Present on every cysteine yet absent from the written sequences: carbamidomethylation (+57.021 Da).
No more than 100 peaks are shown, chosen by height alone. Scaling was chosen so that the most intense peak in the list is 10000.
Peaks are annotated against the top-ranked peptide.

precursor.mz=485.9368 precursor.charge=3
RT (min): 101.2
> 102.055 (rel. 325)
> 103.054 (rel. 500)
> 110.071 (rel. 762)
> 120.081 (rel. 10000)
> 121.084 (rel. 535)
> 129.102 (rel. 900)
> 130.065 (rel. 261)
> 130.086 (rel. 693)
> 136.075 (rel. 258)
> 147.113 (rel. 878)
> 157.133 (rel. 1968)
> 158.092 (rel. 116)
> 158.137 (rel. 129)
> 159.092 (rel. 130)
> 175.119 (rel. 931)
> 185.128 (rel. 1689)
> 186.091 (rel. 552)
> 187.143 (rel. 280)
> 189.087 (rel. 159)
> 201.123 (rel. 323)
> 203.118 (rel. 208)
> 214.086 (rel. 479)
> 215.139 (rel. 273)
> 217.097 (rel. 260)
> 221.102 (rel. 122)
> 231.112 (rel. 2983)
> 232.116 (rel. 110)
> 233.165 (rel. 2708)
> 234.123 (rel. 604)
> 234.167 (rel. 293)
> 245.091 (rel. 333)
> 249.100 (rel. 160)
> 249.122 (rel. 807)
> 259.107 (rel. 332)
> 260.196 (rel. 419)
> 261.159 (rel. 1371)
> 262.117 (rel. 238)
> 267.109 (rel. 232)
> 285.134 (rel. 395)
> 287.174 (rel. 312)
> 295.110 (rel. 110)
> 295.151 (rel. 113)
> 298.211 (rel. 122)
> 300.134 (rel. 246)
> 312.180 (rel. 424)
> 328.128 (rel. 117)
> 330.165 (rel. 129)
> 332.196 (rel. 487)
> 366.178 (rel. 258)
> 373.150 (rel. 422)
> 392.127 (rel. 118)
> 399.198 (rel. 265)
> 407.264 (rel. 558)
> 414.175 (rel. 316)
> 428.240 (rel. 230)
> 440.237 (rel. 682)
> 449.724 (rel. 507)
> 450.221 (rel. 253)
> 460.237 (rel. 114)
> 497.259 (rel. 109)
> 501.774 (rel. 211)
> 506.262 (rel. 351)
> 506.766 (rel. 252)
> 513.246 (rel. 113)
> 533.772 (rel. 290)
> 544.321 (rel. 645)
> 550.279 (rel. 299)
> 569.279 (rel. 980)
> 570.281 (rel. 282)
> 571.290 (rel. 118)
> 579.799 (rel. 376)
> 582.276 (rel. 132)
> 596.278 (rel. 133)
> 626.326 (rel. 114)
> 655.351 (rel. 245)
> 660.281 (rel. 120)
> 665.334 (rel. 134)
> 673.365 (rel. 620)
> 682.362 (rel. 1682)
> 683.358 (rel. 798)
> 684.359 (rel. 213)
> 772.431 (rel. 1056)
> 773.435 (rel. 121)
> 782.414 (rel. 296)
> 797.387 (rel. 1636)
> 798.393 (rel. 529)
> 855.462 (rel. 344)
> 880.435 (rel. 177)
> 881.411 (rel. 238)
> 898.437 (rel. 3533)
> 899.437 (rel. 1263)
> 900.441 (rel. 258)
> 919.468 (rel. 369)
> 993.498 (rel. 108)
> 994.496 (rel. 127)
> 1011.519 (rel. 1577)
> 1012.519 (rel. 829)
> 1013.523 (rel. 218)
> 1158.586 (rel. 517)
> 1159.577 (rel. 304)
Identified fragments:
y1 +R	175.12
y2 +H	312.18
y3 +Q	440.24
y4 +E	569.28
y5 +L	682.36
y6 +D	797.39
y6++	399.20
y7 +T	898.44
y7++	449.72
y8 +L	1011.52
y8++	506.26
y9 +F	1158.59
y9++	579.80
b2 +IA	185.13
b3 +L	298.21
y1-NH3	158.09
y2-NH3	295.15
y5-NH3	665.33
y7-H2O	880.44
y7-NH3	881.41
y8-NH3	994.50
y8-H2O++	497.26
a2	157.13
int. LT-CO	187.14
int. LT	215.14
int. LF-CO	233.17
int. LF	261.16
int. LTD	330.17
int. ALF	332.20
imm. E	102.06
imm. H	110.07
imm. F	120.08
imm. F isotope	121.08
a2 isotope	158.14
int. LF-CO isotope	234.17
y7++ isotope	450.22
y8++ isotope	506.77
y4 isotope	570.28
y6 isotope	798.39
y7 isotope	899.44
y7 2nd isotope	900.44
y8 isotope	1012.52
y8 2nd isotope	1013.52
Call: IALFLTDLEQHR
Reliability: confident, 99%
Mods: none
Chemical formula: C66H106N18O19
Theoretical neutral mass: 1454.7882 Da
Precursor mass error: +0.3 ppm
Taxon: Mytilus edulis
Neutral mass: 1454.789 Da
Stretches of unproven order: I1-A2

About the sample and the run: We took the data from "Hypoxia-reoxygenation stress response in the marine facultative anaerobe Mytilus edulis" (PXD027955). This sample is of Mytilus edulis origin. The sample: material: digestive gland mitochondria; extract: phosphoprotein enrichment; treatment: hypoxia-reoxygenation (10 min anoxia, 15 min reoxygenation). The protein sample was treated with trypsin for digestion. Tandem mass spectra were obtained on Q Exactive.